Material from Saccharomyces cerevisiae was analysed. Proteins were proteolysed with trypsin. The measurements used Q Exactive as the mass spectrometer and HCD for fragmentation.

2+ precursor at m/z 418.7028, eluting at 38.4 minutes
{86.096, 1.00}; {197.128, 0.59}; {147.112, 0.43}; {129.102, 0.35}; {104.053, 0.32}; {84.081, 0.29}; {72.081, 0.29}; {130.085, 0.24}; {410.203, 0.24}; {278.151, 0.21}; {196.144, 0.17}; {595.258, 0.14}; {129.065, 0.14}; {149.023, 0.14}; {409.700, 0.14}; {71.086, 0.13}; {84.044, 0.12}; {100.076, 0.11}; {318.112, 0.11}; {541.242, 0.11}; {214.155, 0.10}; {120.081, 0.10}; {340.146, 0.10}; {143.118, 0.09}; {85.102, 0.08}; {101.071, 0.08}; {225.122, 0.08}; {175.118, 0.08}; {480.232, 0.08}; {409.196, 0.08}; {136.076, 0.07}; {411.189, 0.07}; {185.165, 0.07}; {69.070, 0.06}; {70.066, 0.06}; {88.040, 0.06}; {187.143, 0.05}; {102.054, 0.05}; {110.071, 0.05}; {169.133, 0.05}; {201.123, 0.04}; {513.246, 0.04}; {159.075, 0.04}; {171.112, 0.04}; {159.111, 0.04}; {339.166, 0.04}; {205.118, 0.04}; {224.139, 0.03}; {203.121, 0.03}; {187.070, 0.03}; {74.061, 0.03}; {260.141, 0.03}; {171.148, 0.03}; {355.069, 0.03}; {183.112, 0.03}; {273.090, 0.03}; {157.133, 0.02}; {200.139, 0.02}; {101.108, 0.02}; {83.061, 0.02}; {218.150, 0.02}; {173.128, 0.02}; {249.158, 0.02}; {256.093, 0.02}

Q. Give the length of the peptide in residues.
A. Residue count: 7.

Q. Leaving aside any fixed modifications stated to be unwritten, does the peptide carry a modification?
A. None to report.

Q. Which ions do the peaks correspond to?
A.
147.112  y1
278.151  y2
409.196  y3
480.232  y4
595.258  y5
129.102  y1-18
130.085  y1-17
260.141  y2-18
224.139  b2-18
225.122  b2-17
339.166  b3-18
340.146  b3-17
410.203  b4-18
411.189  b4-17
541.242  b5-18
101.071  a1
214.155  a2
409.700  parent-18^2
159.075  int(DA-28)
187.070  int(DA)
318.112  int(DAM)
84.044  immonium Q-17
84.081  immonium K-17
86.096  immonium L/I
88.040  immonium D
101.108  immonium K
104.053  immonium M

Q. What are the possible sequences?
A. QIDAMMK
Posterior probability: 99%
Other possibilities: n/a